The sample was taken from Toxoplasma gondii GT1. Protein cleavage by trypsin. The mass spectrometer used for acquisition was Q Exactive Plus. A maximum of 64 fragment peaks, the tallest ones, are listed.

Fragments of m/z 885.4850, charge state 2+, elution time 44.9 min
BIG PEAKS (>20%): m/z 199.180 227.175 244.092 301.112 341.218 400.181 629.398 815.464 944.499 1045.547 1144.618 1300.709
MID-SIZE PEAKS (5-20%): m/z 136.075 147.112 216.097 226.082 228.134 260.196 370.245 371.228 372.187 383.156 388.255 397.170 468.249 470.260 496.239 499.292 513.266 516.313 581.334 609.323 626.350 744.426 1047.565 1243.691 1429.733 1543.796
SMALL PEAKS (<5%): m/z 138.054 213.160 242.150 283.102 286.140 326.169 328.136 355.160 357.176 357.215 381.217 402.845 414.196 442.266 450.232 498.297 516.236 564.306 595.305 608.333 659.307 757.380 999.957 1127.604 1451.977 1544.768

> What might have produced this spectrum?
1. LLNEGVVTEADLQQLK	99%

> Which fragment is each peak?
147.112 -> y1; 260.196 -> y2; 388.255 -> y3; 516.313 -> y4; 629.398 -> y5; 744.426 -> y6; 815.464 -> y7; 944.499 -> y8; 1045.547 -> y9; 1144.618 -> y10; 1243.691 -> y11; 1300.709 -> y12; 1543.796 -> y14; 227.175 -> b2; 341.218 -> b3; 470.260 -> b4; 626.350 -> b6; 370.245 -> y3-H2O; 371.228 -> y3-NH3; 499.292 -> y4-NH3; 1127.604 -> y10-NH3; 564.306 -> y10-NH3²⁺; 608.333 -> b6-H2O; 609.323 -> b6-NH3; 199.180 -> a2; 442.266 -> a4; 216.097 -> internal NE-CO; 226.082 -> internal NE-H2O; 228.134 -> internal LN; 242.150 -> internal LQ; 244.092 -> internal NE; 283.102 -> internal NEG-H2O; 286.140 -> internal EGV; 301.112 -> internal NEG; 357.176 -> internal LNE; 357.215 -> internal GVVT; 400.181 -> internal NEGV; 414.196 -> internal LNEG

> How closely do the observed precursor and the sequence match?
That is an error of -0.9 ppm, since the calculated m/z is 885.4858.